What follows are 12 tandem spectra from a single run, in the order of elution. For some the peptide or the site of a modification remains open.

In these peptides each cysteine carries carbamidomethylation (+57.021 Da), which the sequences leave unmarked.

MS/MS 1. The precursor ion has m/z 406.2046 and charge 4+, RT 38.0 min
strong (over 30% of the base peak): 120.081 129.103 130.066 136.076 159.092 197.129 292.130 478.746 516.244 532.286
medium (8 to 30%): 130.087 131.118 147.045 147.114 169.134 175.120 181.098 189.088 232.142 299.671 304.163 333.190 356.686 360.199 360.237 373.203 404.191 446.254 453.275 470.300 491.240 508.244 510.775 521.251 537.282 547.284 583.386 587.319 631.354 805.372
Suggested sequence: VTRLESMEEDREK 0.80
Peaks accounted for: y1-H2O = 129.103, y2-NH3^2 = 130.066, y1-NH3 = 130.087, y1 = 147.114, y12^3 = 508.244, y4 = 547.284, y6 = 805.372

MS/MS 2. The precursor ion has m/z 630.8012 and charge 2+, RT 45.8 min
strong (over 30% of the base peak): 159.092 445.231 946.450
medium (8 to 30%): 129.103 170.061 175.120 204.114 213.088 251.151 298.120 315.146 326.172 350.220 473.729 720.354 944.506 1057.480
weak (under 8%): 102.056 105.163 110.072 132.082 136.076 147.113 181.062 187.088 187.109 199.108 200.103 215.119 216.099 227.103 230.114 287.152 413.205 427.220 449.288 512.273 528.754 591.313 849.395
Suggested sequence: WQPEESTVER 0.98
Peaks accounted for: immonium E = 102.056, immonium W = 159.092, y1 = 175.120, int(PE-CO) = 199.108, int(PE) = 227.103, a2 = 287.152, b2-NH3 = 298.120, b2 = 315.146, y8^2 = 473.729, y9-H2O^2 = 528.754, y5 = 591.313, y6 = 720.354, y7 = 849.395, y8 = 946.450, y9-NH3 = 1057.480

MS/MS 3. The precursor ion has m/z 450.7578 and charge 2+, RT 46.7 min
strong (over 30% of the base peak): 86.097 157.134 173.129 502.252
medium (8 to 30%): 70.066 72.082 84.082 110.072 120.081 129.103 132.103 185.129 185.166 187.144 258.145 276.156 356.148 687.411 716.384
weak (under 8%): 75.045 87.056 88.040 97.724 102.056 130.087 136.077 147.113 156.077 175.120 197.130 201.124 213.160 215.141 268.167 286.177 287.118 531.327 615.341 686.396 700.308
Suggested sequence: AITLPEEK 0.90
Peaks accounted for: immonium P = 70.066, immonium K-NH3 = 84.082, immonium L/I = 86.097, immonium E = 102.056, y1-H2O = 129.103, y1-NH3 = 130.087, y1 = 147.113, a2 = 157.134, b2 = 185.129, int(IT-CO) = 187.144, int(IT-H2O) = 197.130, int(IT) = 215.141, y2-H2O = 258.145, b3-H2O = 268.167, y2 = 276.156, b3 = 286.177, int(PEE) = 356.148, y4 = 502.252, y5 = 615.341, y6 = 716.384

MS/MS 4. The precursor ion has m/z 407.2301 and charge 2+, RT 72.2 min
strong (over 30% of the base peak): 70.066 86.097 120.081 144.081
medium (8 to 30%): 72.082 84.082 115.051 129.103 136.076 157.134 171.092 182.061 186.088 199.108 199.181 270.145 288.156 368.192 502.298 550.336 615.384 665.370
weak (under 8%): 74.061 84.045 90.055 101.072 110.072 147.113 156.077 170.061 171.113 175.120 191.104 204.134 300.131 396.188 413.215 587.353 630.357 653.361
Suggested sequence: no peptide assigned

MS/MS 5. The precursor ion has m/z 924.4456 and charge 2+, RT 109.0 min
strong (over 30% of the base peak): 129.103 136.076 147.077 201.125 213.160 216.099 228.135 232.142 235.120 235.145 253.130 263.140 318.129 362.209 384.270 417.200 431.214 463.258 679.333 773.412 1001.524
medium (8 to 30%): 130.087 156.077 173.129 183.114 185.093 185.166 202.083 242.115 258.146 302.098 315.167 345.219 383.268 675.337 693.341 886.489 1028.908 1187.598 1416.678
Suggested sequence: TATGTDNWDLGGQWIGR 0.90
Peaks accounted for: y2 = 232.142, y7 = 773.412, y8 = 886.489, y9 = 1001.524, y10 = 1187.598, y12 = 1416.678

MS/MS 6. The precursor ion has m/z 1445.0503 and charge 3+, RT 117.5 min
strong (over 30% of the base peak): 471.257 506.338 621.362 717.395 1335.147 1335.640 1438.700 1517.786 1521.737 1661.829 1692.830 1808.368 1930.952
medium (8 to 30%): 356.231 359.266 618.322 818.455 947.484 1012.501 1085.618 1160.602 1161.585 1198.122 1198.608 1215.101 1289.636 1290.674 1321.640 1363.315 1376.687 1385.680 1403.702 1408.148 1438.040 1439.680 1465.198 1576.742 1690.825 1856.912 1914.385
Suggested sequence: unassigned

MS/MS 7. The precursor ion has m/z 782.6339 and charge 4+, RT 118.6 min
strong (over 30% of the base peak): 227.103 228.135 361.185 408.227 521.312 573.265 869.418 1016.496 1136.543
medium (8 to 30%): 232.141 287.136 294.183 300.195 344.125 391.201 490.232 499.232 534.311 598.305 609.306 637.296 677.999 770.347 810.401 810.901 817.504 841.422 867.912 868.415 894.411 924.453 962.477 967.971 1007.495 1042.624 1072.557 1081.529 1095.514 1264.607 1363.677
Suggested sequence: none found

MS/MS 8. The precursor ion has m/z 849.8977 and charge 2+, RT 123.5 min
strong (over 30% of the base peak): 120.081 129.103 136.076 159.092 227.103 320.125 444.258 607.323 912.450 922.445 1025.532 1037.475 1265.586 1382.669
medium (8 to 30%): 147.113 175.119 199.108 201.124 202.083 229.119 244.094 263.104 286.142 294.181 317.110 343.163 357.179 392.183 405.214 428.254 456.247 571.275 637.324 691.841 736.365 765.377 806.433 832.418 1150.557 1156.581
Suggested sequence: unknown

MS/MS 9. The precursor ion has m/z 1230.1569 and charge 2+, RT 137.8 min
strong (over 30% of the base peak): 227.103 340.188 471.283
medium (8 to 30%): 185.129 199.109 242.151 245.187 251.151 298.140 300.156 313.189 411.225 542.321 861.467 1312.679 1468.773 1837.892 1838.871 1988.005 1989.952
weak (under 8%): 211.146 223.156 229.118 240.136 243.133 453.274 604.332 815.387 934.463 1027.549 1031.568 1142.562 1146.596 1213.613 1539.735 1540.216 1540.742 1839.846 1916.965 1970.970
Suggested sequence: no confident match

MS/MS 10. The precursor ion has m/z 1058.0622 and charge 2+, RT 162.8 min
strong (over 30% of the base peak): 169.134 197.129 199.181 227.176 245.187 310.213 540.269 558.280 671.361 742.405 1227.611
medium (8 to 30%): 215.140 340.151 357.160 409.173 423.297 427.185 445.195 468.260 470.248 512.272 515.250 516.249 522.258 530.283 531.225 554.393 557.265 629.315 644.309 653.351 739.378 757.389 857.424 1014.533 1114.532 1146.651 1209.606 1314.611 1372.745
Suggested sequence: not identified

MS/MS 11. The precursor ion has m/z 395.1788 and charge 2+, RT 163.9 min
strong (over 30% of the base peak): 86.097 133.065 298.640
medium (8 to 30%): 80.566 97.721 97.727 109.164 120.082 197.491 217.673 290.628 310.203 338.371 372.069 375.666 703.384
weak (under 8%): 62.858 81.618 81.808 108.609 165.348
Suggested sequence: no peptide assigned

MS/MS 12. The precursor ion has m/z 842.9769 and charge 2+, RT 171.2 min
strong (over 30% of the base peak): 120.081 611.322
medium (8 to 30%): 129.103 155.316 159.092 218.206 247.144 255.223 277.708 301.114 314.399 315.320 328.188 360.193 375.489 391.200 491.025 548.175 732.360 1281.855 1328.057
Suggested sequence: none found

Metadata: The specimen is from Nematostella vectensis. The study asks how abiotic stress affects venom (toxin) production in the sea anemone Nematostella vectensis from populations along a latitudinal cline. For proteomics, female polyps from a Massachusetts and a North Carolina population were exposed to a combined stress (heat, salinity, UV) or kept at control conditions, and their proteomes were compared by label-free quantification, with control and stress samples run in pairs and technical triplicates. Sample conditions: material: whole polyps (3 females pooled); strain: North Carolina population; treatment: control (20 °C, normal conditions). Protease: trypsin. Recorded with HCD fragmentation (instrument: Q Exactive).